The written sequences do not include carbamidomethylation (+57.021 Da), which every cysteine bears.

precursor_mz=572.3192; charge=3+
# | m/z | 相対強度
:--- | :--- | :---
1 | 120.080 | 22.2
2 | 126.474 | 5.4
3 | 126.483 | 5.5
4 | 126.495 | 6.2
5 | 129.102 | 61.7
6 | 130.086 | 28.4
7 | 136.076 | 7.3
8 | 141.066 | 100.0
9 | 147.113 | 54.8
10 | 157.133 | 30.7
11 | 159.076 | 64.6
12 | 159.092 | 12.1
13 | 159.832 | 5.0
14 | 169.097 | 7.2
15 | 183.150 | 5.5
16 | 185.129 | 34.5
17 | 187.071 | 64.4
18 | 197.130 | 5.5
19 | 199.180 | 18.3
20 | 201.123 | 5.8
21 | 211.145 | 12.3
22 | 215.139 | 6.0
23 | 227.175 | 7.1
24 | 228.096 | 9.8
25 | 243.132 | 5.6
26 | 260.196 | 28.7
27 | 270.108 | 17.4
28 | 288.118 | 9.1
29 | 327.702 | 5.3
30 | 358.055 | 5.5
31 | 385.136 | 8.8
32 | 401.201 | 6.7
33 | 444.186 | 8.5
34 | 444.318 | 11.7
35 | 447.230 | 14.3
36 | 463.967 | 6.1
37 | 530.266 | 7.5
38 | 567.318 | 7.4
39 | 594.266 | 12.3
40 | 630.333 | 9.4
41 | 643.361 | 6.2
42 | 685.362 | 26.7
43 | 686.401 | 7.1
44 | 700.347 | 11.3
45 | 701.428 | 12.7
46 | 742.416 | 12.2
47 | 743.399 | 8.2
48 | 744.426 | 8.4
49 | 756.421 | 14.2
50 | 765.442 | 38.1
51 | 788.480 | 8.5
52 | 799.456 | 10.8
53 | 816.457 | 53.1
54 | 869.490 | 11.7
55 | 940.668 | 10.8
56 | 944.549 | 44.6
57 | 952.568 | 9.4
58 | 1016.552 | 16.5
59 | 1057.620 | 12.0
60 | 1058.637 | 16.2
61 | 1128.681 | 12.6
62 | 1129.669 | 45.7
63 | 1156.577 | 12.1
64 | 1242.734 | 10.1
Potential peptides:
  ADGTEIALKDWAALIK [fairly high]
Formula: C78H127N19O24 | Precursor mass error: +3.3 ppm | Cleavages seen: 9 of 15 | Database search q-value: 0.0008 | Protein: Glycogen debranching enzyme (SMACR_01428, A0A8S8ZXT7) | Location: 1330-1345 | Species: Sordaria macrospora | Observed mass: 1713.936 Da | Residues the ladder does not order: A1-D2, G3-I6, W11-A12, A13-L14
Peak identities: 129.102 [y1-H2O]; 130.086 [y1-NH3]; 147.113 [y1]; 159.076 [a2]; 159.092 [immonium W]; 187.071 [b2]; 260.196 [y2]; 270.108 [internal-GTE-H2O]; 288.118 [internal-GTE]; 401.201 [internal-GTEI]; 444.186 [internal-DWAA]; 444.318 [y4]; 701.428 [y6]; 756.421 [y14-NH3++]; 816.457 [y7]; 944.549 [y8]; 1057.620 [y9]; 1128.681 [y10]

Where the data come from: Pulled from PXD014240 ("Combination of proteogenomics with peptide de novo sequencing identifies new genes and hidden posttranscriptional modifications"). Organism(s): Sordaria macrospora. Recorded for this sample: strain: R19027 (wild type); genotype: wild type; genome: PRJNA391581; material: mycelium; time: 7 days; medium: BMM liquid medium; method: trypsin digestion, pH 8. Digestion protease: trypsin.